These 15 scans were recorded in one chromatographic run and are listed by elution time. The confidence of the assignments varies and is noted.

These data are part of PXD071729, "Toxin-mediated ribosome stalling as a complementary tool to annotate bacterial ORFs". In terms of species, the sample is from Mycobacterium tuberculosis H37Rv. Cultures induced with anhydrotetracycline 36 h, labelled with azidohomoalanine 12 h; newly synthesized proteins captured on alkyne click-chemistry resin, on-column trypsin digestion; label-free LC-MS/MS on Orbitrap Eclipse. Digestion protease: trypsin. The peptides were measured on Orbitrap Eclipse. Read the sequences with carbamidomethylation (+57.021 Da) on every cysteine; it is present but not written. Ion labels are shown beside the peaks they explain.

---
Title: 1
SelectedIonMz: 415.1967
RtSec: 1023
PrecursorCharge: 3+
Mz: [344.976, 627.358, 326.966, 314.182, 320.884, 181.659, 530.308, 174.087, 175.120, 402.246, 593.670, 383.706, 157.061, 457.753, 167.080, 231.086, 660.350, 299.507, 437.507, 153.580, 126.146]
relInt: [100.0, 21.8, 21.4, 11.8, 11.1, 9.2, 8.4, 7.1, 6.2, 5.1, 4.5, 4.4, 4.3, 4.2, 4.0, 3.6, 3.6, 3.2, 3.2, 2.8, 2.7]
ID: unassigned

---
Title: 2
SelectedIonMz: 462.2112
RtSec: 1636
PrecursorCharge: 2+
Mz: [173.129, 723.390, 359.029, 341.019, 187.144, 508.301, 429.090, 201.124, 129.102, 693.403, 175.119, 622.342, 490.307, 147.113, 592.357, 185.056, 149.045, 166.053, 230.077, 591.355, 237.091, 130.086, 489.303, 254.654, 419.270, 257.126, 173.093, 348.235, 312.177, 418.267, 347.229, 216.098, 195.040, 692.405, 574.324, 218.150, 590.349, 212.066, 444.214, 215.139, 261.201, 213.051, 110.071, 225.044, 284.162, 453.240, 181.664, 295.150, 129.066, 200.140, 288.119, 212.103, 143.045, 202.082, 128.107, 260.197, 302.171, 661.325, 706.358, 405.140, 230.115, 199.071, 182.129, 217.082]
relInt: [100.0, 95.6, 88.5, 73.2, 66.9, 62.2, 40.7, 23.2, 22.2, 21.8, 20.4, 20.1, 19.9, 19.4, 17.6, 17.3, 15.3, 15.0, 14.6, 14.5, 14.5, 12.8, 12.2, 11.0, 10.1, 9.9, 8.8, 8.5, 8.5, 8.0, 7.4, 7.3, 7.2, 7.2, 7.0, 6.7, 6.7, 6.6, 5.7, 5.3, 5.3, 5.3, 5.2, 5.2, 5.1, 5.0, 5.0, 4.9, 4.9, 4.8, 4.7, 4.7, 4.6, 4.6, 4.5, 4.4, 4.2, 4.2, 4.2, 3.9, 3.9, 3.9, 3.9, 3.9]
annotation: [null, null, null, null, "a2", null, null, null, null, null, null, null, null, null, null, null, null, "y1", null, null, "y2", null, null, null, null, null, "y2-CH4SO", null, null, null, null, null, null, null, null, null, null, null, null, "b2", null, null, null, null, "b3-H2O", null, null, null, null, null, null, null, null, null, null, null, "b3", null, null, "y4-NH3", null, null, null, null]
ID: TISEAGQAM[Oxidation] (fairly high)
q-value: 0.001
Another precursor seems to contribute: DNTTAASLK/2 at m/z 460.74, with 147.113 (y1), 230.077 (b2), 260.197 (y2), 347.229 (y3), 418.267 (y4), 489.303 (y5), 590.349 (y6)

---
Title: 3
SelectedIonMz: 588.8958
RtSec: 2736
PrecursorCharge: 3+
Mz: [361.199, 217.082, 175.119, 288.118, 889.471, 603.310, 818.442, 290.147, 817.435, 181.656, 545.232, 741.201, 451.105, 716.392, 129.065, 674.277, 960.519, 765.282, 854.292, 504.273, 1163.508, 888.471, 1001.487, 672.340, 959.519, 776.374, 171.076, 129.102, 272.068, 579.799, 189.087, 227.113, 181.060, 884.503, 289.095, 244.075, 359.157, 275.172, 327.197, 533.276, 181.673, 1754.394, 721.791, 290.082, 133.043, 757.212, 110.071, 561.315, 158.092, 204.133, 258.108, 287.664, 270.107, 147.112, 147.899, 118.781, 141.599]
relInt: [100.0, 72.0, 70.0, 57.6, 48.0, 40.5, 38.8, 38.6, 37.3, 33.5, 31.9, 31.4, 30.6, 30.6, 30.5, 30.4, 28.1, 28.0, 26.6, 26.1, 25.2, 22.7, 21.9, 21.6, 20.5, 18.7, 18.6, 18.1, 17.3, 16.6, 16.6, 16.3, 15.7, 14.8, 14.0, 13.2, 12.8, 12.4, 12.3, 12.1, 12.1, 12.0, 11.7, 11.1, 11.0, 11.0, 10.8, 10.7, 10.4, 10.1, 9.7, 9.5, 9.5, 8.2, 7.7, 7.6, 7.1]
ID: no confident match

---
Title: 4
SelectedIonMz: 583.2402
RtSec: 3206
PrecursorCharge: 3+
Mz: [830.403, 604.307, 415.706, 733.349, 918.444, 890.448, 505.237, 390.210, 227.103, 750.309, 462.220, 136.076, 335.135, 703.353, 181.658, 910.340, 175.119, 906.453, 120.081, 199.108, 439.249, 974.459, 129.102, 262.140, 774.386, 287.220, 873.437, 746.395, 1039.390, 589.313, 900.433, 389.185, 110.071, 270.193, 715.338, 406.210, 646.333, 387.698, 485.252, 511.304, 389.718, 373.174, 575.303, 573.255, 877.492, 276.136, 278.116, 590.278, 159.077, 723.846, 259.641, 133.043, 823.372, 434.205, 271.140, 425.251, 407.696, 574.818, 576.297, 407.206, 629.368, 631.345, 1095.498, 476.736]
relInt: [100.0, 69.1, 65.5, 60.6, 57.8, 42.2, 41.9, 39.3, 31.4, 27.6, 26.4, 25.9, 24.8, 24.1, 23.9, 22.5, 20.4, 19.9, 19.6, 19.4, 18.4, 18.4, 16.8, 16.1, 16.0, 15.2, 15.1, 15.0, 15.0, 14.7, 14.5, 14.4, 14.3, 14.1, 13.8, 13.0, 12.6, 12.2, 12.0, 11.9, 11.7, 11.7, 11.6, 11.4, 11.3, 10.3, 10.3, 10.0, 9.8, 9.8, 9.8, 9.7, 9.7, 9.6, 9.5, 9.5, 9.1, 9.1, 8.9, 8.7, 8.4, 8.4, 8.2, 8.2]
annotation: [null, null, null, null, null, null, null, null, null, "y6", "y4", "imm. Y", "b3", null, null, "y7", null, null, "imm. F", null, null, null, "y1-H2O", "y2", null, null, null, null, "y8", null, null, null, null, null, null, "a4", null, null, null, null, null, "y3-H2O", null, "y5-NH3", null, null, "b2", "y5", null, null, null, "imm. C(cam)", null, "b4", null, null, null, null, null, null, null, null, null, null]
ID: YNGVFQECCQAEDK (high)
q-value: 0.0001

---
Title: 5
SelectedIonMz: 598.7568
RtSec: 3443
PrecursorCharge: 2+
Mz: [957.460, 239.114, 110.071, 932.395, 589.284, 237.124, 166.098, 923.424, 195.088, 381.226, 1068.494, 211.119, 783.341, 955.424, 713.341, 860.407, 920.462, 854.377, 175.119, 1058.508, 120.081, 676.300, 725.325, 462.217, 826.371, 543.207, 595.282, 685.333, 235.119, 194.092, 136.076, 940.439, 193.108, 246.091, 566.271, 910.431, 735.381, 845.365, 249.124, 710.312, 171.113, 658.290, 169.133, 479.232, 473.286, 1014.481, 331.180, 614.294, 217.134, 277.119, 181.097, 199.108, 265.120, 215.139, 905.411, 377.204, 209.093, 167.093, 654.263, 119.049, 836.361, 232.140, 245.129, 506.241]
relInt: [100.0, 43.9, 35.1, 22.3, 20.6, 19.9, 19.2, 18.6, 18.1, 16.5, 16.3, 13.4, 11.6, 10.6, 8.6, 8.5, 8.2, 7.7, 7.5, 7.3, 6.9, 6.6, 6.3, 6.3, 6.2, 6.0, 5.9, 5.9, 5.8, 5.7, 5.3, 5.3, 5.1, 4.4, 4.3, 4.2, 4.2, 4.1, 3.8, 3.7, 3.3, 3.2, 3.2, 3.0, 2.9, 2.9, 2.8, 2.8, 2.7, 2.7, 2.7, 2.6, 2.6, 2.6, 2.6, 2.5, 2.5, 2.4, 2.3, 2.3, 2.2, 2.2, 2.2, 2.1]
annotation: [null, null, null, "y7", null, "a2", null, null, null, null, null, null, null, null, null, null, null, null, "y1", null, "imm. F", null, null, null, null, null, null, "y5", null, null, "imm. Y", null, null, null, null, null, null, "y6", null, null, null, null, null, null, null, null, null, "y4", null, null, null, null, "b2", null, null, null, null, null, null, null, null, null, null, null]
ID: TYSCAYFER (fairly high)
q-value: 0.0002
Another precursor seems to contribute: MGGLTTDPVPTGGDDPHK/3 at m/z 598.95, with 246.091 (b3), 381.226 (y3), 676.300 (b7), 725.325 (y7), 826.371 (y8), 923.424 (y9)

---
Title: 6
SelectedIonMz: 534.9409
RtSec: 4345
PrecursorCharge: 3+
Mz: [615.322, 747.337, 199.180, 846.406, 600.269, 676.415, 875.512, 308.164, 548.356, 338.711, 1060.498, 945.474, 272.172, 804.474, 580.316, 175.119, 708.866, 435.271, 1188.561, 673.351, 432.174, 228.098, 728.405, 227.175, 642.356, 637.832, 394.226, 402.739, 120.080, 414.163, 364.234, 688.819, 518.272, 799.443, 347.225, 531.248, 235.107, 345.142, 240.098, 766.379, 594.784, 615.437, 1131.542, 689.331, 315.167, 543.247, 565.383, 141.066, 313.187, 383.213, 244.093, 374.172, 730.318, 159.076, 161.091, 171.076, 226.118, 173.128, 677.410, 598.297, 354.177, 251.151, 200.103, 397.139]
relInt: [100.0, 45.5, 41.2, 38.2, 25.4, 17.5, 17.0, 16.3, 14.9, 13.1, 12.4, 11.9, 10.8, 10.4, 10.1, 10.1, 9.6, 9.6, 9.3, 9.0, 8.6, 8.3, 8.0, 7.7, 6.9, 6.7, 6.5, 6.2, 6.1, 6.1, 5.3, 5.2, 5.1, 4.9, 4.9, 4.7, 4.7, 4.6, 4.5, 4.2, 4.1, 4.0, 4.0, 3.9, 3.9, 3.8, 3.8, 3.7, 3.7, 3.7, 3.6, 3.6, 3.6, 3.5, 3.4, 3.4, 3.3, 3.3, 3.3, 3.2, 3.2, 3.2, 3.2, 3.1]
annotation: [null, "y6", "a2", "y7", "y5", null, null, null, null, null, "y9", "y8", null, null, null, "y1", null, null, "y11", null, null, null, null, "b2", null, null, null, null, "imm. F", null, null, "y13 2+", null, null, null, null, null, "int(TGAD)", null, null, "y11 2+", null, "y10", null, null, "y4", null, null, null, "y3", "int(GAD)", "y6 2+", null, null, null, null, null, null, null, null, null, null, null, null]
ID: LISTGADVVFGCHAR (high)
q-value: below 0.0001
Another precursor seems to contribute: LHLALQQAIPQQSR/3 at m/z 534.97, with 251.151 (b2), 364.234 (b3), 435.271 (b4), 518.272 (y4), 548.356 (b5), 615.322 (y5), 676.415 (b6), 728.405 (y6), 799.443 (y7), 804.474 (b7), 875.512 (b8)

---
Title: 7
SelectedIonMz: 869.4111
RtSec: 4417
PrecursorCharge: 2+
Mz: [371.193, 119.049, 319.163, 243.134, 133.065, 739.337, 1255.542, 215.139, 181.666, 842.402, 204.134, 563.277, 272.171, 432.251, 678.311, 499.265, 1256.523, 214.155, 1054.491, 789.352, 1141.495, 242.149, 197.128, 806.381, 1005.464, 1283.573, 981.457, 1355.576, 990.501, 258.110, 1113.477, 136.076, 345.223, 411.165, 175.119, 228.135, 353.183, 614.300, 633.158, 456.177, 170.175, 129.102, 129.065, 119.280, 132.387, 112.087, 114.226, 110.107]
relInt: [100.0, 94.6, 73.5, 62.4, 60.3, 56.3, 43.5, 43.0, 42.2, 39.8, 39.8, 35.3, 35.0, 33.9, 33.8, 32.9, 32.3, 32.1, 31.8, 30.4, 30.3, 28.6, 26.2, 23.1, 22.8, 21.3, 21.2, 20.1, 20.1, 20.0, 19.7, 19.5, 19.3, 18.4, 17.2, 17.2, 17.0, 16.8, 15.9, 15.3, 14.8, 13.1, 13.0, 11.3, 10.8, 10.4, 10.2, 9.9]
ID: not identified

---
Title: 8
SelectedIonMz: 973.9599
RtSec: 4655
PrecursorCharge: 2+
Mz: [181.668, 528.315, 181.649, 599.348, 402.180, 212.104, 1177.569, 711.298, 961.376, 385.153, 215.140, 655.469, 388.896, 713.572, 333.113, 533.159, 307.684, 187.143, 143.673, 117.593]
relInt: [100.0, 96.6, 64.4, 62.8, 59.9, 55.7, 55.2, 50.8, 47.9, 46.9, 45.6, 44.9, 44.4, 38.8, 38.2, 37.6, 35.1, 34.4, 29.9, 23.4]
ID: no peptide assigned

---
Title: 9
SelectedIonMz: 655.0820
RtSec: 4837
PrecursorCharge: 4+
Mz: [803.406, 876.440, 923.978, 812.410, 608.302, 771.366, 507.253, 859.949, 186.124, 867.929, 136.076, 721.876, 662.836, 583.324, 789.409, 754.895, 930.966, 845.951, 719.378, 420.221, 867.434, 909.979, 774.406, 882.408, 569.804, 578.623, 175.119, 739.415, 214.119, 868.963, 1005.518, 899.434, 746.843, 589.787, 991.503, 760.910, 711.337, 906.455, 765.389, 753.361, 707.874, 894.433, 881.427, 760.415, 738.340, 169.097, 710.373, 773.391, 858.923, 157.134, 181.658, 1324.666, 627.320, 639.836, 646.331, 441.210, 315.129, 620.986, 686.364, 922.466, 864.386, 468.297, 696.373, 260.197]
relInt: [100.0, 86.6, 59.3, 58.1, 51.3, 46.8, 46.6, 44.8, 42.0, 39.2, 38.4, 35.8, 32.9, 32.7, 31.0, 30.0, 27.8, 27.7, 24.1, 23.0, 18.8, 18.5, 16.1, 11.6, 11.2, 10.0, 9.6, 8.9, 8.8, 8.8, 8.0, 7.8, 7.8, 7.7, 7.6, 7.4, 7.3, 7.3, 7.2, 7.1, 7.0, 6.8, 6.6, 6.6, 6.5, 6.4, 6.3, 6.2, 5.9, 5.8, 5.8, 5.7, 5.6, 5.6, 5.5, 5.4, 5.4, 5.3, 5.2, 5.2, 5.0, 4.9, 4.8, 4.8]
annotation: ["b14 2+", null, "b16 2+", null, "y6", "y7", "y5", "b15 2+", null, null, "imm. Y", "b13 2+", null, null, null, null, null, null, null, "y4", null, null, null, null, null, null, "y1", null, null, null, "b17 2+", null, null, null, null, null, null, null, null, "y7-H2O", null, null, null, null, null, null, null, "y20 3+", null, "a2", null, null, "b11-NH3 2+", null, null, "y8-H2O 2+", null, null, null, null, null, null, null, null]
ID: ALDPTRFERPSTAYLQYTSGSTR (fairly high)
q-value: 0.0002

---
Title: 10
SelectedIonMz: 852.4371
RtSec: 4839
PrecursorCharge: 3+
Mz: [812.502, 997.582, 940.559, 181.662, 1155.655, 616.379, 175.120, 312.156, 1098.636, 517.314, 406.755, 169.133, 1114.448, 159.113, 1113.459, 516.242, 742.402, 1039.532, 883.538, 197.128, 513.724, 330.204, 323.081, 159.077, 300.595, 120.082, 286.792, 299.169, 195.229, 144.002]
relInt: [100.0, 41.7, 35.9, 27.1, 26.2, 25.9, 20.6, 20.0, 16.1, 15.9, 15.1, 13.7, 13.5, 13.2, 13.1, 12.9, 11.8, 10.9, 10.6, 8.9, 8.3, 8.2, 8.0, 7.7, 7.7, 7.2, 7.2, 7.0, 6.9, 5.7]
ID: unassigned

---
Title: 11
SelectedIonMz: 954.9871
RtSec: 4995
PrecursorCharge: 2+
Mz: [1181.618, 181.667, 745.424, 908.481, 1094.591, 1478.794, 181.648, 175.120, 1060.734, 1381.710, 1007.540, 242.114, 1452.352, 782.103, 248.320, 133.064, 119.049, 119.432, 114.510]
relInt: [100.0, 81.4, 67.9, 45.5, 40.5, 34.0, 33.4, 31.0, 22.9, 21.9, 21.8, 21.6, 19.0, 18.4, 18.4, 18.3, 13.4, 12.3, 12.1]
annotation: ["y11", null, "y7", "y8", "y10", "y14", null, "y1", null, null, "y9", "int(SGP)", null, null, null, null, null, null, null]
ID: SAQSGPSLSSVYPSSSLVR (fairly high)
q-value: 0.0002

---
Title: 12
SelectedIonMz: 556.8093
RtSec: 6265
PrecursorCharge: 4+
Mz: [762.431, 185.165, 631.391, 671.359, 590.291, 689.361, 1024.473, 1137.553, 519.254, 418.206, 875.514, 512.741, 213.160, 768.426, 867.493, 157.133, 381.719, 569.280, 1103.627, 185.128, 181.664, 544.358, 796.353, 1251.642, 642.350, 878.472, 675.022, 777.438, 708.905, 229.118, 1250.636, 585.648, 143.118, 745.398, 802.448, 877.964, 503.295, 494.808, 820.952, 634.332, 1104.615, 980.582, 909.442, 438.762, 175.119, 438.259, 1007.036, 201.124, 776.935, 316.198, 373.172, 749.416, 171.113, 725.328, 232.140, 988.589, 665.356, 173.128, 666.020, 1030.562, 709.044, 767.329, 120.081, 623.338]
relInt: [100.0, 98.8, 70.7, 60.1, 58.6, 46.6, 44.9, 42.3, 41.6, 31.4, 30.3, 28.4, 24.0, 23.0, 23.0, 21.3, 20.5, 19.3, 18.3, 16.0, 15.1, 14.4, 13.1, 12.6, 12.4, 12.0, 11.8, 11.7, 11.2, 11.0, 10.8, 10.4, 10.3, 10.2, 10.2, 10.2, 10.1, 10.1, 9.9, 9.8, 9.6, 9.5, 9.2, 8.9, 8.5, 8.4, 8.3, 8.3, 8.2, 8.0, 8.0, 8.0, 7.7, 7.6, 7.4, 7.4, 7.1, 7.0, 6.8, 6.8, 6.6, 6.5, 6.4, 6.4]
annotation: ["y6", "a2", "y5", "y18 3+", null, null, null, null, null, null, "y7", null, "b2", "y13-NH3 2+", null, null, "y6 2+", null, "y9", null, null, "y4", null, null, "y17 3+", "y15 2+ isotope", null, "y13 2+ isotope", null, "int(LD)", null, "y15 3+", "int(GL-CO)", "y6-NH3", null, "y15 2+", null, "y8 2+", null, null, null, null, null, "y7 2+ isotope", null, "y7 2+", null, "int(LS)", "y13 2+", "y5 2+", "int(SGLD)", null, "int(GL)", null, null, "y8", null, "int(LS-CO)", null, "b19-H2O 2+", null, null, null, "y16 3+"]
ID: VLSGLDSHQAIDLLMSQLRK (high)
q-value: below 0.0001
Another precursor seems to contribute: ALVGQAVEVLVATGEGR/3 at m/z 556.98, with 175.119 (y1), 185.128 (b2), 232.140 (y2), 418.206 (y4), 519.254 (y5), 590.291 (y6), 689.361 (y7), 802.448 (y8), 867.493 (b9), 980.582 (b10)

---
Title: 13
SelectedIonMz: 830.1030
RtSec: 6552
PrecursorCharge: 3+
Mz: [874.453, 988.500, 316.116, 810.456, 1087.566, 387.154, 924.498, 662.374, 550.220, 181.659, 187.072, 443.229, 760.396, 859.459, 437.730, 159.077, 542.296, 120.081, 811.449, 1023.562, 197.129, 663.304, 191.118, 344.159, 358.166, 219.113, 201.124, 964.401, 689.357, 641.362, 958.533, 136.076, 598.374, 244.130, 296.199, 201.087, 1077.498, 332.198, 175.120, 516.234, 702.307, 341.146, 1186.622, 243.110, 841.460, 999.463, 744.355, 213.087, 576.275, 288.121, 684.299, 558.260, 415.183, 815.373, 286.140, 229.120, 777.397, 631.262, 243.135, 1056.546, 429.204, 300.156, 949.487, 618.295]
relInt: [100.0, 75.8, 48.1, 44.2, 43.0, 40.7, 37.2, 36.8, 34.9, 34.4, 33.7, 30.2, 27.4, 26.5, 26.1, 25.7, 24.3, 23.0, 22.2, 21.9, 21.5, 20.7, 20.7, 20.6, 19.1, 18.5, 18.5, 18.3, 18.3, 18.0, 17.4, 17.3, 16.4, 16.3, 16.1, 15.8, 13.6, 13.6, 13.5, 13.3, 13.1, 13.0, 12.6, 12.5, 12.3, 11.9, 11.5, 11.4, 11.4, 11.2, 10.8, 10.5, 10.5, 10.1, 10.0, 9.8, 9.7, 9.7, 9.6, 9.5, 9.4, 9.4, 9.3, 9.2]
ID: unidentified

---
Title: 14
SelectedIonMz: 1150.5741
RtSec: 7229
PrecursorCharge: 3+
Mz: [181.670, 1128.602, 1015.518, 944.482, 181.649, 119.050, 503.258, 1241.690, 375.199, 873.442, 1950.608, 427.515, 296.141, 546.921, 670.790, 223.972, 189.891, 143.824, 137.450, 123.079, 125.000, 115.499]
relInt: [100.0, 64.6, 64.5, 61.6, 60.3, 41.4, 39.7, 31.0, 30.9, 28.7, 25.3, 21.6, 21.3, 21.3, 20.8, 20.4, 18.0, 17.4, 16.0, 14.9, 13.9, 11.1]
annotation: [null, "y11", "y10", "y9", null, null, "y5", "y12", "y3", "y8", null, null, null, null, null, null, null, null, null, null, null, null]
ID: LQSEETEPLCPDPGIADTAAILLAAEQIGAAER (low)

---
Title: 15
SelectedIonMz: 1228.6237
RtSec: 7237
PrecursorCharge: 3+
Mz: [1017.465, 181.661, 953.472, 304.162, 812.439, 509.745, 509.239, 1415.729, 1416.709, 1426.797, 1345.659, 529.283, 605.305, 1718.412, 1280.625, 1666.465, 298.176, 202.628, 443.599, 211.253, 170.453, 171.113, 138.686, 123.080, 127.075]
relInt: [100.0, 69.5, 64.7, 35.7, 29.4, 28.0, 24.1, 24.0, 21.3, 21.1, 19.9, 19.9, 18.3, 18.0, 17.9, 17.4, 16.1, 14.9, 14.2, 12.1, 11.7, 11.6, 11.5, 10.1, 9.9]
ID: unassigned